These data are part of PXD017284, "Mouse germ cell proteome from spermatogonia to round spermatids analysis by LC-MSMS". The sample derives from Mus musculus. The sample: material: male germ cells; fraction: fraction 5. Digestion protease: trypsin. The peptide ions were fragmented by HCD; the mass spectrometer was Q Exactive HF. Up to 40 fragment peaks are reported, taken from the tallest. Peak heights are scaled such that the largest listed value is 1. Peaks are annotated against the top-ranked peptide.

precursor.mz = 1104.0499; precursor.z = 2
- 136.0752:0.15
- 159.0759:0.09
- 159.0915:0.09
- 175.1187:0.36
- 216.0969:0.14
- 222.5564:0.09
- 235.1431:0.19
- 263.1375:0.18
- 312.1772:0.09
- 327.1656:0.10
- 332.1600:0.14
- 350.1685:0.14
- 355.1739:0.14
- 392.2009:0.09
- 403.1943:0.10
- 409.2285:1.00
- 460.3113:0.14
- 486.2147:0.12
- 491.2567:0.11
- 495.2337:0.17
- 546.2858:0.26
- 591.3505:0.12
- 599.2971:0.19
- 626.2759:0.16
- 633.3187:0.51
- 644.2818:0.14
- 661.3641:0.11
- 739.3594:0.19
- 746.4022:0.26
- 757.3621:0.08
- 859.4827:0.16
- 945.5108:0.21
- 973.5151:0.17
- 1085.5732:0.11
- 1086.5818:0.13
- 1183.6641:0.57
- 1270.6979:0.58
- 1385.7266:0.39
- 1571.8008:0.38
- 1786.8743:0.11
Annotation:
175.1187: y(1) +R
312.1772: y(2) +H
409.2285: y(3) +P
546.2858: y(4) +H
633.3187: y(5) +S
746.4022: y(6) +I
859.4827: y(7) +L
973.5151: y(8) +N
1183.6641: y(10) +PL
1270.6979: y(11) +S
1385.7266: y(12) +D
1571.8008: y(13) +W
1786.8743: y(15) +SQ
263.1375: b(2) +VY
350.1685: b(3) +S
392.2009: y(3)-NH3
332.1600: b(3)-H2O
403.1943: b(4)-H2O
235.1431: a(2)
159.0759: int(SA)
216.0969: int(SQ)
136.0752: imm(Y)
159.0915: imm(W)
Peptide candidates:
#1 VYSASQWDSPLNLISHPHR (prob. 0.99)
Calculated mass: 2206.0919 Da | Error: -3.0 ppm | Intensity explained: 73% | Cleavages seen: 15 of 18 | Organism: Mus musculus | Measured neutral mass: 2206.085 Da